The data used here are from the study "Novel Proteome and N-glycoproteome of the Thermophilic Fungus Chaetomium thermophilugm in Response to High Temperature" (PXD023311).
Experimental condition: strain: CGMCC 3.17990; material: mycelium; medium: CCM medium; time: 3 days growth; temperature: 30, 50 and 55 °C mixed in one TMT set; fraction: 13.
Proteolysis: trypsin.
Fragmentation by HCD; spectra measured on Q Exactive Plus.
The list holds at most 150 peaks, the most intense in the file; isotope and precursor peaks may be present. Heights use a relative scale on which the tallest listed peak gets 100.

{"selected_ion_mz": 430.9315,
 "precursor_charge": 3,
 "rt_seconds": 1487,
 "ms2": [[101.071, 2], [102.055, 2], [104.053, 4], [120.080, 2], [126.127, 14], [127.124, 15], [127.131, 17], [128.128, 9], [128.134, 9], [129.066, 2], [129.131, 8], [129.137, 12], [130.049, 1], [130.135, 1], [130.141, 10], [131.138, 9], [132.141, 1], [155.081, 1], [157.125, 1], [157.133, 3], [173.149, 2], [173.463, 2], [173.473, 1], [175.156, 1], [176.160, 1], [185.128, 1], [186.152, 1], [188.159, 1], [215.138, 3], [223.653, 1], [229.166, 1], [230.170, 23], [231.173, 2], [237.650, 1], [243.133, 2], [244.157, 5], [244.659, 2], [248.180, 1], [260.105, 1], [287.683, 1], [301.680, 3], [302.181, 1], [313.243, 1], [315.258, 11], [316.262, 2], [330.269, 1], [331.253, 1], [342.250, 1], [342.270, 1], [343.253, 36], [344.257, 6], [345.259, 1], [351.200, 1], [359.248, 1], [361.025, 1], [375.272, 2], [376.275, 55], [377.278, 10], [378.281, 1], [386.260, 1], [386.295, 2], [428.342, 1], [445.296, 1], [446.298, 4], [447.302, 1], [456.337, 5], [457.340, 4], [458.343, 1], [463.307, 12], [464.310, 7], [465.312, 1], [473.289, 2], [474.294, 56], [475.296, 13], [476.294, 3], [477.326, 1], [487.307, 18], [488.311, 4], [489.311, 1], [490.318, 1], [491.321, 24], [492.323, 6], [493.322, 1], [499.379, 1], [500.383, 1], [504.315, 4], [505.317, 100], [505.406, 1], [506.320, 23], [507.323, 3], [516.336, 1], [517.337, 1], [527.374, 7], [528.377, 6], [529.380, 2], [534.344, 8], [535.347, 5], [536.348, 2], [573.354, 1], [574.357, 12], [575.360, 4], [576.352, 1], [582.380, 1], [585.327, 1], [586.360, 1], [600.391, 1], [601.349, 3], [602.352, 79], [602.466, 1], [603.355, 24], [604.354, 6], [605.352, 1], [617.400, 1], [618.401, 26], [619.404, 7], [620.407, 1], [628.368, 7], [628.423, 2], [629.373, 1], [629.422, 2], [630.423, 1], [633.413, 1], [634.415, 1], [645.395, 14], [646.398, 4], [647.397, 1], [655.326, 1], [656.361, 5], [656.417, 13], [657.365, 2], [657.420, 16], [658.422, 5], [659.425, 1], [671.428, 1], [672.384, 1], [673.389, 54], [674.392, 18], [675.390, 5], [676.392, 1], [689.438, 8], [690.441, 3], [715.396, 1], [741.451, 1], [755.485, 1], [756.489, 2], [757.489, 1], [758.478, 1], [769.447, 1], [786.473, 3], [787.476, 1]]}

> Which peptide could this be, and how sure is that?
(tmt)-IMQALEK(tmt) (confidence 99%)

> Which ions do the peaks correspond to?
505.317 y2
602.352 b3
474.294 b2
376.275 y1
673.389 b4
343.253 b1
618.401 y3
603.355 b3 M+1
230.170 whole tag
506.320 y2 M+1
487.307 y2-H2O
674.392 b4 M+1
127.131 tag reporter
127.124 tag reporter
645.395 a4
126.127 tag reporter
475.296 b2 M+1
574.357 a3
129.137 tag reporter
315.258 a1
130.141 tag reporter
377.278 y1 M+1
131.138 tag reporter
128.134 tag reporter
128.128 tag reporter
689.438 y4
129.131 tag reporter
619.404 y3 M+1
604.354 b3 M+2
344.257 b1 M+1
656.361 b4-NH3
675.390 b4 M+2
244.157 y2-H2O++
646.398 a4 M+1
104.053 M immonium
446.298 a2
488.311 y2-H2O M+1
575.360 a3 M+1
157.133 internal AL-CO
786.473 b5
690.441 y4 M+1
507.323 y2 M+2
215.138 internal LE-CO
102.055 E immonium
231.173 whole tag M+1
101.071 Q immonium
244.659 y2-H2O++ M+1
316.262 a1 M+1
657.365 b4-NH3 M+1
243.133 internal LE
620.407 y3 M+2
585.327 b3-NH3
647.397 a4 M+2
359.248 y1-NH3
378.281 y1 M+2
600.391 y3-H2O
185.128 internal AL
676.392 b4 M+3
758.478 a5
787.476 b5 M+1
130.135 tag reporter
605.352 b3 M+3
671.428 y4-H2O
769.447 b5-NH3
447.302 a2 M+1
345.259 b1 M+2
260.105 internal MQ
489.311 y2-H2O M+2
132.141 tag reporter M+1
Another precursor seems to contribute: (tmt)-LLAEVASK(tmt), 3+, precursor 430.28. Ions: b2 456.337, y2 463.307, b3 527.374, y3 534.344, y4 633.413, b4 656.417, b5 755.485